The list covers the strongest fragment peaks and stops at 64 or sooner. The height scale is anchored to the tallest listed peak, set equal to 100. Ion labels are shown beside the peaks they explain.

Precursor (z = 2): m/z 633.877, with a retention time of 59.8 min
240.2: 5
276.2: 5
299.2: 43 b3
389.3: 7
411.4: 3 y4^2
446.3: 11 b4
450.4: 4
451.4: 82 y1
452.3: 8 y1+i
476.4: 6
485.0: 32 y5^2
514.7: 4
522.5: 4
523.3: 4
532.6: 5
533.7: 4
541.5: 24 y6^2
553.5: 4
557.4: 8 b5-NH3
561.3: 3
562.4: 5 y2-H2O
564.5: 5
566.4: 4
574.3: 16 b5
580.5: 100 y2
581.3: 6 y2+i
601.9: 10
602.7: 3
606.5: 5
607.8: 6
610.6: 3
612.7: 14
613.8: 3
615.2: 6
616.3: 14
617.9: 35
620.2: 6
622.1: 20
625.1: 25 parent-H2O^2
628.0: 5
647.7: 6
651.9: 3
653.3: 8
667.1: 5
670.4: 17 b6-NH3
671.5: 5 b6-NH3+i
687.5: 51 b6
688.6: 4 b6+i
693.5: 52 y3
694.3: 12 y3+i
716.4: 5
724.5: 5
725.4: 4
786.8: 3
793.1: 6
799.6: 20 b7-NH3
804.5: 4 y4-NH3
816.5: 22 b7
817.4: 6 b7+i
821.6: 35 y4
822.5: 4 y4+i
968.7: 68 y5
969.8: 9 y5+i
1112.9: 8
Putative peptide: NAIFQLEK(tmtpro)
Certainty: 99%
Other possibilities: none found
Elemental formula: C52[13C]7H96N12[15N]2O16 | Share of listed intensity explained: 73% | Protein match: Ubiquitin-like modifier-activating enzyme 6 (UBA6, A0AVT1) | Location: 823-830 | Protein's organism: Homo sapiens | Order taken from the database: N1-A2

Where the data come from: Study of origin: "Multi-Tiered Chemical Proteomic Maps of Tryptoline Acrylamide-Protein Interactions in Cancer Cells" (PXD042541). The sample was prepared from Homo sapiens. Recorded for this sample: strain: Ramos; material: cells. Enzyme: trypsin. Tandem mass spectra were obtained by CID. Expect fragment mass errors of up to 0.5 m/z.